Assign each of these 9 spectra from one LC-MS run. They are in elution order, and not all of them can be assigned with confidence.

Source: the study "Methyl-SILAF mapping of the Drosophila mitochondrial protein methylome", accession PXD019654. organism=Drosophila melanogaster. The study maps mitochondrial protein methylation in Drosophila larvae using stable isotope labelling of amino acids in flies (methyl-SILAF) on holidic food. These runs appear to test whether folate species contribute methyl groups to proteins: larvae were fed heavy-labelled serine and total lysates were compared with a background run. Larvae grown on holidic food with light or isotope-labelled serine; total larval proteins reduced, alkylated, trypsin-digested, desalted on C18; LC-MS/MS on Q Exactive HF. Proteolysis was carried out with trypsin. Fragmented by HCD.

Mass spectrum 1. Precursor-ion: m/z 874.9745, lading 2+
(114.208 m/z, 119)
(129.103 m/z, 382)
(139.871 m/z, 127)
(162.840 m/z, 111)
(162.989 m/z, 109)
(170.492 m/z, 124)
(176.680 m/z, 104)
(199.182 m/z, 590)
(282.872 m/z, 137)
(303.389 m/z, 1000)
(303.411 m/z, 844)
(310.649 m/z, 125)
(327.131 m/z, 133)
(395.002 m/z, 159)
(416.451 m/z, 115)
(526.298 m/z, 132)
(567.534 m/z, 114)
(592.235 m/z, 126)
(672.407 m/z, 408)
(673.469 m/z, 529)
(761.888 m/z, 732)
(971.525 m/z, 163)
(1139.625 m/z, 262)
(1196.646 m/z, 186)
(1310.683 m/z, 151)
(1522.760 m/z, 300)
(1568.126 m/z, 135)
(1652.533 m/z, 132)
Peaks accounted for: 672.407 = y6 | 971.525 = y9 | 1139.625 = y11 | 1196.646 = y12 | 1310.683 = y13 | 1522.760 = y15 | 761.888 = y15²⁺ | 129.103 = y1-H2O | 199.182 = a2 | 327.131 = int. PDN | 526.298 = int. PSNVK
Likeliest peptide: IIPDNGPAGQNPSNVKK, very likely
From protein: 2-oxoglutarate dehydrogenase, mitochondrial (Ogdh1, A8JNU6); Order taken from the database: P3-D4, P7-A8, G9-N11, P12-K17

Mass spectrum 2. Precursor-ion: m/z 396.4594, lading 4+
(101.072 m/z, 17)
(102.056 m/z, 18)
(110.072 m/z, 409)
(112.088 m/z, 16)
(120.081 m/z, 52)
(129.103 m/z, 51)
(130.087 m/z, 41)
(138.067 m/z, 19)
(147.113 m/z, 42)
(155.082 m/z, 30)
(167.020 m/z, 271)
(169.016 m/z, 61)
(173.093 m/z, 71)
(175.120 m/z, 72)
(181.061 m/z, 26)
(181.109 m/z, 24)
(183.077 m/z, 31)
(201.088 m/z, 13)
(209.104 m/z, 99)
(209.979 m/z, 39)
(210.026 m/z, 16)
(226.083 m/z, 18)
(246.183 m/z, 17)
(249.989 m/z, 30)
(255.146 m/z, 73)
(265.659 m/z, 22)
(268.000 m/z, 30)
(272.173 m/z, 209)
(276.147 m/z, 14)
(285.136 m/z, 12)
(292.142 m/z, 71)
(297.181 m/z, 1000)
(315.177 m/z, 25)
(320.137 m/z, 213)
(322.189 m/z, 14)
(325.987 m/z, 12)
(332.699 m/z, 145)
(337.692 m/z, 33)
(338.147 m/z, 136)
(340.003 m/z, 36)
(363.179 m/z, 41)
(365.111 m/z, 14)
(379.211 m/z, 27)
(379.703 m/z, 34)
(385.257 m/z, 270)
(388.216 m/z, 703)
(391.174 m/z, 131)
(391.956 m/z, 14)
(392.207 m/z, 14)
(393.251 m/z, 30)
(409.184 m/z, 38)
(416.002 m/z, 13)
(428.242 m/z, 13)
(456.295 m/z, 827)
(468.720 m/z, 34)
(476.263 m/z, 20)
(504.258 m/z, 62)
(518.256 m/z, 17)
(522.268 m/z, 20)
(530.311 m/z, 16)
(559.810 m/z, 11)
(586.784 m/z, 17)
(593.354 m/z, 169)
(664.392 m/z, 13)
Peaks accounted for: 147.113 = y1 | 246.183 = y2 | 393.251 = y3 | 530.311 = y4 | 265.659 = y4²⁺ | 428.242 = y7²⁺ | 129.103 = y1-H2O | 130.087 = y1-NH3 | 226.083 = b2-NH3 | 468.720 = b8-H2O²⁺ | 518.256 = b9-H2O²⁺ | 586.784 = b10-H2O²⁺ | 101.072 = a1 | 391.956 = precursor-H2O⁴⁺ | 392.207 = precursor-NH3⁴⁺ | 102.056 = imm E | 110.072 = imm H | 112.088 = imm R-NH3 | 120.081 = imm F
Likeliest peptide: QNSNQRPEVHFVK, very likely
From protein: RT02919p (TwdlO, Q9VBD8); Order taken from the database: Q1-R6, P7-V9

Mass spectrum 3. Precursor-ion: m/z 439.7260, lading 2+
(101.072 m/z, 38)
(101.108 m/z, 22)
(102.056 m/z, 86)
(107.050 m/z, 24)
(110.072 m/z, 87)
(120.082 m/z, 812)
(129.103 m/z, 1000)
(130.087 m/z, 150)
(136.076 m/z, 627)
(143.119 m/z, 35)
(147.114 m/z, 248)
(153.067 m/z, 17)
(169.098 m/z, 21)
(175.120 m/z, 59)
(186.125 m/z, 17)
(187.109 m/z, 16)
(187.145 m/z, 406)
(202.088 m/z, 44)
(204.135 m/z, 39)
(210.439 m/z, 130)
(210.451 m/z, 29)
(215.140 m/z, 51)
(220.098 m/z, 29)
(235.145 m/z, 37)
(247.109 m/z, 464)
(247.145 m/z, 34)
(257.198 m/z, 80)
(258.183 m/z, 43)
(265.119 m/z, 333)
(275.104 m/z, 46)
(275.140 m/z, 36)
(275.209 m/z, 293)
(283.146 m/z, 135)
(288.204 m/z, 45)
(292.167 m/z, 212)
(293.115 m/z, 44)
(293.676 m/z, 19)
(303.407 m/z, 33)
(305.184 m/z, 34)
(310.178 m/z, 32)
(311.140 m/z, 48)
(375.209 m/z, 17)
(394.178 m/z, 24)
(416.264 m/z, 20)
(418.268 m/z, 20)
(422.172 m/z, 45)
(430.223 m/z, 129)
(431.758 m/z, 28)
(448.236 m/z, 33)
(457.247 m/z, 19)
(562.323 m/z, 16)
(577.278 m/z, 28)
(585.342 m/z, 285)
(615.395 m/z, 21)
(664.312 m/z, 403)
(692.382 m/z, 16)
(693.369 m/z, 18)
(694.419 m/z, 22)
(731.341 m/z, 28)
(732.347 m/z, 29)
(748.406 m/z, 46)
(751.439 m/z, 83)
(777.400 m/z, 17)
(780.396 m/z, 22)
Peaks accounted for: 175.120 = y1 | 288.204 = y2 | 448.236 = y3 | 577.278 = y4 | 664.312 = y5 | 777.400 = y6 | 215.140 = b2 | 430.223 = y3-H2O | 187.145 = a2 | 102.056 = imm E
Likeliest peptide: TLSEC[Carbamidomethyl]LR, very likely
From protein: Proline dehydrogenase 1, mitochondrial (slgA, Q04499); Order taken from the database: none
Further peaks fit a co-eluting peptide: KGYLLTGK (2+, m/z 440.27): 147.114 = y1 | 186.125 = b2 | 204.135 = y2 | 305.184 = y3 | 418.268 = y4 | 694.419 = y6 | 751.439 = y7

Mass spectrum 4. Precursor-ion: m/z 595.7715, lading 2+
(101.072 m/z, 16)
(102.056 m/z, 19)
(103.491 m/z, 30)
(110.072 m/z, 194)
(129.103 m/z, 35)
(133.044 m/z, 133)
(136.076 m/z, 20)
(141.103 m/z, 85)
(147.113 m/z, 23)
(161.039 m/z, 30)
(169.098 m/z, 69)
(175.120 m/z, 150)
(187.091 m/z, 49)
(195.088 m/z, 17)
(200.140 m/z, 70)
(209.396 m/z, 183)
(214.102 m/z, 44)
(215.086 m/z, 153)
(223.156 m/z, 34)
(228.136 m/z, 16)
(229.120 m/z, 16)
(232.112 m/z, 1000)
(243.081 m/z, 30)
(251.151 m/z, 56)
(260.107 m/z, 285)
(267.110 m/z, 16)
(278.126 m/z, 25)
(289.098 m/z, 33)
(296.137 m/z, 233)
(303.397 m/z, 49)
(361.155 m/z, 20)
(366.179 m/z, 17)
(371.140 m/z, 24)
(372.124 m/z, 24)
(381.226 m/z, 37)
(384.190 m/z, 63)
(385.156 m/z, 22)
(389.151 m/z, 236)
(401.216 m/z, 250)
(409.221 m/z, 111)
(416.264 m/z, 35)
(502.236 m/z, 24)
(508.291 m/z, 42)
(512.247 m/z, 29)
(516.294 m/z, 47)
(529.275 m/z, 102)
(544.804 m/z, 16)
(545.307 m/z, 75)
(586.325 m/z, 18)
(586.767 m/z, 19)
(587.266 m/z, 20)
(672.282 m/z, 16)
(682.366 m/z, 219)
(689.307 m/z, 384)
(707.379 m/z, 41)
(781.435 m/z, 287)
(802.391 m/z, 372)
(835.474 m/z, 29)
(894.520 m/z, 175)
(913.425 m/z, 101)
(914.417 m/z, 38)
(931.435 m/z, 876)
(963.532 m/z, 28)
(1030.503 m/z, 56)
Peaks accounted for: 175.120 = y1 | 401.216 = y3 | 529.275 = y4 | 689.307 = y5 | 802.391 = y6 | 931.435 = y7 | 1030.503 = y8 | 260.107 = b2 | 389.151 = b3 | 502.236 = b4 | 384.190 = y3-NH3 | 512.247 = y4-NH3 | 672.282 = y5-NH3 | 913.425 = y7-H2O | 371.140 = b3-H2O | 133.044 = a1 | 232.112 = a2 | 361.155 = a3 | 586.767 = precursor-H2O²⁺ | 229.120 = int. VE | 289.098 = int. C[Carbamidomethyl]Q | 101.072 = imm Q | 102.056 = imm E | 587.266 = precursor-H2O²⁺ isotope
Likeliest peptide: C[Carbamidomethyl]VELC[Carbamidomethyl]QPER, near certain
From protein: Phosphoenolpyruvate carboxykinase [GTP] (Pepck2, Q7JXB5); Order taken from the database: P7-E8

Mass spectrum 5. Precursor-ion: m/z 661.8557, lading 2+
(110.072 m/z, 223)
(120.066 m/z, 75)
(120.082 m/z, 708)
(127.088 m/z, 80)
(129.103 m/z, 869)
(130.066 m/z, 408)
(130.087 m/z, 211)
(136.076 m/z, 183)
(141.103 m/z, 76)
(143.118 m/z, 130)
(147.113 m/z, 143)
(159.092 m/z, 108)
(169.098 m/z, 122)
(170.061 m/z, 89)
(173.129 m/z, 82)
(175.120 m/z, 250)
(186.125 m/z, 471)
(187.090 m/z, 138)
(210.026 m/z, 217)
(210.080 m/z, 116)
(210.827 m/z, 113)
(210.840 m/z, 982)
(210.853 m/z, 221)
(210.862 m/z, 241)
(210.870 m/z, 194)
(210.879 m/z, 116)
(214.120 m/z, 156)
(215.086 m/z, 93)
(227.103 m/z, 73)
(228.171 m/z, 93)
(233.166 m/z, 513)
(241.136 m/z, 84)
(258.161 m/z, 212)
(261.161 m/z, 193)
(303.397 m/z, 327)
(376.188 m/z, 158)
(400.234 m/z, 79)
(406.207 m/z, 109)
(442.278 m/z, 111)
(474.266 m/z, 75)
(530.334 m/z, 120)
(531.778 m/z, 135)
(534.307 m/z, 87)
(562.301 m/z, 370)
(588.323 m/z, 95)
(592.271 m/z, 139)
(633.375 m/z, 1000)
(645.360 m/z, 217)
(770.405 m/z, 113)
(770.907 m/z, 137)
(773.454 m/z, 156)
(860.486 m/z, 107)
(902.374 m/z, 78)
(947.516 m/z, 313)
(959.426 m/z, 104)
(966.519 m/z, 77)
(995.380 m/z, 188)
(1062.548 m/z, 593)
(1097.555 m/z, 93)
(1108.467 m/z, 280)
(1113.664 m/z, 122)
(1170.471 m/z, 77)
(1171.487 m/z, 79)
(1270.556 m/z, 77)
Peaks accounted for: 175.120 = y1 | 530.334 = y4 | 645.360 = y5 | 773.454 = y6 | 860.486 = y7 | 947.516 = y8 | 474.266 = y8²⁺ | 1062.548 = y9 | 531.778 = y9²⁺ | 588.323 = y10²⁺ | 261.161 = b2 | 376.188 = b3 | 233.166 = a2 | 120.082 = imm F
Likeliest peptide: FLDSSKDEIIR, near certain
From protein: Proteasome subunit alpha type-1 (Prosalpha6, P12881); Order taken from the database: E8-I10

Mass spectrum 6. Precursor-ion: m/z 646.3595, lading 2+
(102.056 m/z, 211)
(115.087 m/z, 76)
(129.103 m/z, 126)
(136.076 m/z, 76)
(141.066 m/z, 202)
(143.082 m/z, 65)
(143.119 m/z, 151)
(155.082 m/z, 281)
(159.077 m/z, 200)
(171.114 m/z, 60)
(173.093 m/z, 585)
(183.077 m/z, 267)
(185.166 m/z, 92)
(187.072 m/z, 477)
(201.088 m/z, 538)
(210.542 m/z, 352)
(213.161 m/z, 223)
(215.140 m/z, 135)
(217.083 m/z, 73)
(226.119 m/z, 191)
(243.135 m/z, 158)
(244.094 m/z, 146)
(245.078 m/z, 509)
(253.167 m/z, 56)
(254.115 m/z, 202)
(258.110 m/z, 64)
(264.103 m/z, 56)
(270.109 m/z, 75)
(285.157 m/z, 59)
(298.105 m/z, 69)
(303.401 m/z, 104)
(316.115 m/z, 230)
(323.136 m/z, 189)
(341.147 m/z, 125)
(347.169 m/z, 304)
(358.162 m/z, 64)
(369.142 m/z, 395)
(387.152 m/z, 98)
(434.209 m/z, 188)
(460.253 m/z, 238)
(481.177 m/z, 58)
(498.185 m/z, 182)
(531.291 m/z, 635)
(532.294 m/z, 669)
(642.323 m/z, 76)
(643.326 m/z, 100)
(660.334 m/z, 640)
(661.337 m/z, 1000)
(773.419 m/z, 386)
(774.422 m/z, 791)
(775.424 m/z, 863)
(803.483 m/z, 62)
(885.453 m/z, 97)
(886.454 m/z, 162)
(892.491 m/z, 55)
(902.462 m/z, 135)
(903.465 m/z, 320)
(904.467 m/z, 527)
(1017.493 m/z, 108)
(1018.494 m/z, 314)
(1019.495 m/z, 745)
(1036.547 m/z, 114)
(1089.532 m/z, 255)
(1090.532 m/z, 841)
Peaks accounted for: 892.491 = y9 | 1036.547 = y11 | 143.082 = b2 | 129.103 = y1-H2O | 115.087 = a2
Likeliest peptide: AALGSGAQIATFGK, toss-up
Further peaks fit a co-eluting peptide: EAADELEALRGD (2+, m/z 644.81): 201.088 = b2 | 347.169 = y3 | 387.152 = b4 | 460.253 = y4 | 531.291 = y5 | 660.334 = y6 | 773.419 = y7 | 902.462 = y8

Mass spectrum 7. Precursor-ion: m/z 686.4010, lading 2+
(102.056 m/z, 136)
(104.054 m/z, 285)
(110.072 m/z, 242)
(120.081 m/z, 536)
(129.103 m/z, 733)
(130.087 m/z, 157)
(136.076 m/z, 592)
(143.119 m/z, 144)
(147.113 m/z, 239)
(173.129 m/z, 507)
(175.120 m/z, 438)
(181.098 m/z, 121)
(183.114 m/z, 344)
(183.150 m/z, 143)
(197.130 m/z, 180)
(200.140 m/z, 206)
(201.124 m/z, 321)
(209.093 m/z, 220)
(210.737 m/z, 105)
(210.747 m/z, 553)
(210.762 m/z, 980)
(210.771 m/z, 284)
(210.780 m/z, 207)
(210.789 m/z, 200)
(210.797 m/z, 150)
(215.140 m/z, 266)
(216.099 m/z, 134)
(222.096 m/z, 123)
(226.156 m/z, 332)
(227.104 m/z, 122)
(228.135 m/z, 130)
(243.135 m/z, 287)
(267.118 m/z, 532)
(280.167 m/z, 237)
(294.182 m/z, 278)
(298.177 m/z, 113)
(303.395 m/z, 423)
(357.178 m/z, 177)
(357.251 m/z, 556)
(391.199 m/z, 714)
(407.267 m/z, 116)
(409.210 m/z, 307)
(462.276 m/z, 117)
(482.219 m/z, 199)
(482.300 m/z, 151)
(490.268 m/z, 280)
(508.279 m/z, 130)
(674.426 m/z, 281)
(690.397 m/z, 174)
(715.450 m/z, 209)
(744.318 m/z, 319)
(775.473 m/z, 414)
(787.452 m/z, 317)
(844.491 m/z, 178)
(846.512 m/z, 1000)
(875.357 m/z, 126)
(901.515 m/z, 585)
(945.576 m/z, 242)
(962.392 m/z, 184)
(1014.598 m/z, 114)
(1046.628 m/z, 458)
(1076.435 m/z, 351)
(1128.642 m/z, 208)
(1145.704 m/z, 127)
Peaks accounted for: 147.113 = y1 | 294.182 = y2 | 407.267 = y3 | 674.426 = y6 | 775.473 = y7 | 846.512 = y8 | 945.576 = y9 | 1046.628 = y10 | 1145.704 = y11 | 227.104 = b2 | 129.103 = y1-H2O | 130.087 = y1-NH3 | 209.093 = b2-H2O | 409.210 = b4-H2O | 508.279 = b5-H2O | 102.056 = a1 | 298.177 = a3 | 120.081 = imm F
Likeliest peptide: EPVTVATGPLIFK, near certain
Order taken from the database: E1-P2, G8-L10
Further peaks fit a co-eluting peptide: MYNSMFDC[Carbamidomethyl]FR (2+, m/z 685.77): 175.120 = y1 | 482.219 = y3 | 744.318 = y5 | 875.357 = y6 | 962.392 = y7 | 1076.435 = y8

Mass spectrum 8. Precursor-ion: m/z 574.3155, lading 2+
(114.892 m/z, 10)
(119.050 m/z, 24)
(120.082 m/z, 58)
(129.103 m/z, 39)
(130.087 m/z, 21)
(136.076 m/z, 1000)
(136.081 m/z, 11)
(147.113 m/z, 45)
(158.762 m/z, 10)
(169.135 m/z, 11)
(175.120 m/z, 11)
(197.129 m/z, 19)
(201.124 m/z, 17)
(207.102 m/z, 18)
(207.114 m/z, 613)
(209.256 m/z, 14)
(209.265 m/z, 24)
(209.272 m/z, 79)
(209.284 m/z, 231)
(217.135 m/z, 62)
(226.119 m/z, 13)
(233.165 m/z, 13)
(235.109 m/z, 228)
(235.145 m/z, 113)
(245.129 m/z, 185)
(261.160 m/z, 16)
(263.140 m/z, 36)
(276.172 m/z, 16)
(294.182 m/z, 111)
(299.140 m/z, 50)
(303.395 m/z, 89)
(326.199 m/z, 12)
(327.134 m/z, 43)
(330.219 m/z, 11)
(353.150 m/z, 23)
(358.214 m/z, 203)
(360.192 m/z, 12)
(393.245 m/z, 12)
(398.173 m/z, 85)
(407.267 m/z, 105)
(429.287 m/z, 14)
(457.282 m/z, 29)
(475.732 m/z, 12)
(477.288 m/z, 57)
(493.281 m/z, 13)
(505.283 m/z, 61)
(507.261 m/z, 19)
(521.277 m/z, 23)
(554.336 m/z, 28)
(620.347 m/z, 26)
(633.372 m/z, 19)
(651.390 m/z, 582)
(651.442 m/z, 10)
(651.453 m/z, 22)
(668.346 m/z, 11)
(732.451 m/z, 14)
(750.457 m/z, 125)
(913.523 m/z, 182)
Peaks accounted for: 147.113 = y1 | 294.182 = y2 | 407.267 = y3 | 554.336 = y4 | 651.390 = y5 | 326.199 = y5²⁺ | 750.457 = y6 | 913.523 = y7 | 235.109 = b2 | 398.173 = b3 | 129.103 = y1-H2O | 130.087 = y1-NH3 | 276.172 = y2-H2O | 207.114 = a2 | 169.135 = int. VP-CO | 197.129 = int. VP | 217.135 = int. PF-CO | 233.165 = int. FL-CO | 235.145 = int. YV-CO | 245.129 = int. PF | 261.160 = int. FL | 263.140 = int. YV | 299.140 = int. YY-CO | 327.134 = int. YY | 358.214 = int. PFL | 360.192 = int. YVP | 457.282 = int. VPFL | 505.283 = int. PFLF | 507.261 = int. YVPF | 120.082 = imm F | 136.076 = imm Y
Likeliest peptide: AYYVPFLFK, near certain
From protein: Leucine-rich PPR motif-containing protein, mitochondrial (bsf, Q9VJ86); Order taken from the database: A1-Y2

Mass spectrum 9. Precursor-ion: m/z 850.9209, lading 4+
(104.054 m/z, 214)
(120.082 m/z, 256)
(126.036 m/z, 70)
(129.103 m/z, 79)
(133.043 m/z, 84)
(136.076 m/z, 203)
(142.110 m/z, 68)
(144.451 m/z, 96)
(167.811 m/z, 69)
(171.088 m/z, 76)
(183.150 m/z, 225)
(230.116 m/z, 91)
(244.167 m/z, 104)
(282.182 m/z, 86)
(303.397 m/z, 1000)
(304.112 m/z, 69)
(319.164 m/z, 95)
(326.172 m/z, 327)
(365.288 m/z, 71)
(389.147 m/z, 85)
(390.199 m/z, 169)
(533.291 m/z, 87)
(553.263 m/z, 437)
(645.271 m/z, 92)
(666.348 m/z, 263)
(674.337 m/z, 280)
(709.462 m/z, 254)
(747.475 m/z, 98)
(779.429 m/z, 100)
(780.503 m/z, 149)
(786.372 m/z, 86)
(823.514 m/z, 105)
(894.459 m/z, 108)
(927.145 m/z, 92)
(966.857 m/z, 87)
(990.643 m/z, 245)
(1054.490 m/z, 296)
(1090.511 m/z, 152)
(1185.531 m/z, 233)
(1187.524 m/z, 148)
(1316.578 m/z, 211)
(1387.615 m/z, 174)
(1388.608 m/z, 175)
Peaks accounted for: 319.164 = y3 | 390.199 = y4 | 553.263 = y5 | 666.348 = y6 | 779.429 = y7 | 894.459 = y8 | 1054.490 = y9 | 1185.531 = y10 | 1316.578 = y11 | 1387.615 = y12 | 230.116 = b2 | 823.514 = b8 | 129.103 = y1-H2O | 104.054 = imm M | 133.043 = imm C(cam) | 136.076 = imm Y | 1388.608 = y12 isotope
Likeliest peptide: TQKPIIAAVNGYALGGGC[Carbamidomethyl]ELAMMC[Carbamidomethyl]DIIYAGDK, very likely
From protein: Probable enoyl-CoA hydratase, mitochondrial (Echs1, Q7JR58); Order taken from the database: T1-Q2, K3-A8, V9-L20, G30-K32